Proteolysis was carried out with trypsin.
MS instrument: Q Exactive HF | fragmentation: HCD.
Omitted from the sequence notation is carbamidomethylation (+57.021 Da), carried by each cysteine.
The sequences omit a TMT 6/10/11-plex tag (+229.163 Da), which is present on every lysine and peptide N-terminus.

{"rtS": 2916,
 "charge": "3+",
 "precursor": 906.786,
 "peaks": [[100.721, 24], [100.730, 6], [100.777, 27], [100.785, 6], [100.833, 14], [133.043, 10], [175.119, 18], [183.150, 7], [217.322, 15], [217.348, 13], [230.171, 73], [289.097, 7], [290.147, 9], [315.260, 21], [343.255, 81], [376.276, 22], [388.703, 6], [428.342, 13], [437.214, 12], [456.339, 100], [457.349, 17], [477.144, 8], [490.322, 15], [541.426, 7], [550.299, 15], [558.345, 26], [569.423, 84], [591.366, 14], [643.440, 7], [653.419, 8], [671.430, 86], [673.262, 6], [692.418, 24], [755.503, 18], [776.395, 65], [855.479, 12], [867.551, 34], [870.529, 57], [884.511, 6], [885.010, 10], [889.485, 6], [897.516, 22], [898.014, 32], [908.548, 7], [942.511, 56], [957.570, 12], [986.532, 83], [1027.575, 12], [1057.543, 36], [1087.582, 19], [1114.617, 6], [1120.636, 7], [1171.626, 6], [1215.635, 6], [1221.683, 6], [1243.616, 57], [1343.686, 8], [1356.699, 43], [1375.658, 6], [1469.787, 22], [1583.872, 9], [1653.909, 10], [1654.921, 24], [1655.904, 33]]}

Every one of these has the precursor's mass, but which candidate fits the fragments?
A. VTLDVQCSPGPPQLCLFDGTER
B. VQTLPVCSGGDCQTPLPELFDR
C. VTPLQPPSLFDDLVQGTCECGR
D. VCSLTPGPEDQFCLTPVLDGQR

Choice B (VQTLPVCSGGDCQTPLPELFDR). Per candidate, the matched b and y ions number 1 for A, 18 for B, 1 for C and 1 for D.

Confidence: very strong, 99%
Fragment assignments: [(133.043, "immonium C(cam)"), (175.119, "y1"), (230.171, "cleaved tag"), (290.147, "y2"), (388.703, "y6 2+"), (437.214, "y3"), (550.299, "y4"), (558.345, "b3"), (653.419, "b4-H2O"), (671.430, "b4"), (776.395, "y6"), (867.551, "b6"), (889.485, "y7"), (986.532, "y8"), (1027.575, "b7"), (1087.582, "y9"), (1114.617, "b8"), (1171.626, "b9"), (1215.635, "y10"), (1343.686, "b11"), (1375.658, "y11")]